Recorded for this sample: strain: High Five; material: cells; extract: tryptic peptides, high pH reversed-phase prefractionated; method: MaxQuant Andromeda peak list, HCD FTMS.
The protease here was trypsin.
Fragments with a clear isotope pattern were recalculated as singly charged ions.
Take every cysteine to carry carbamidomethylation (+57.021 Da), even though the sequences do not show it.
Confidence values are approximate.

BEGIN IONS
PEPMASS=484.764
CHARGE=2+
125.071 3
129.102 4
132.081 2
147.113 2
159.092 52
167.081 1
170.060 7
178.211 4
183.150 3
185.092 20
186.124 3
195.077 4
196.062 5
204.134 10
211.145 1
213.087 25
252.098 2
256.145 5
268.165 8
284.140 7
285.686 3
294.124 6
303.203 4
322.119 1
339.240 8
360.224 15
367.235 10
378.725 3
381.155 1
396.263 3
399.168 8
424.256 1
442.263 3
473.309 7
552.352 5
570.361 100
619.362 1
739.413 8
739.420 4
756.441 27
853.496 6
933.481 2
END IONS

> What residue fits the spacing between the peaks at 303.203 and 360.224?
Subtraction gives 57.021, which matches the residue mass of glycine (G) (57.021).

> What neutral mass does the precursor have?
Mass (neutral) 967.513 Da, computed as (m/z − 1.00728) × 2.

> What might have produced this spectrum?
1) DPWPLGVGK (99%)

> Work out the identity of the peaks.
y6 (570.361); Imm-W (159.092); y7 (756.441); b2 (213.087); a2 (185.092); y4 (360.224); y2 (204.134); int(PLGV) (367.235); y7-NH3 (739.413); b3 (399.168); int(PLG) (268.165); y5 (473.309); int(PW) (284.140); y8 (853.496); int(PW-CO) (256.145); y1-H2O (129.102); b2-H2O (195.077); y3 (303.203); int(PL-CO) (183.150); y6^2 (285.686); y7^2 (378.725); y2-H2O (186.124); y1 (147.113); b3-H2O (381.155); int(PLGVG) (424.256); int(PL) (211.145)

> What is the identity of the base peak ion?
The peak at m/z 570.361 is the ion y6, which here means the last 6 residues (PLGVGK), charge 1+.

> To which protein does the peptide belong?
Protein transport protein SEC23 (LOC118275263, A0A9R0DQI1, Spodoptera frugiperda), residues 251 to 259; number of other genes with the same peptide: 2.

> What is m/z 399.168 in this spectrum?
mz=399.168; ion=b3; description=the first 3 residues (DPW), charge 1+

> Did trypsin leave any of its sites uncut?
None present.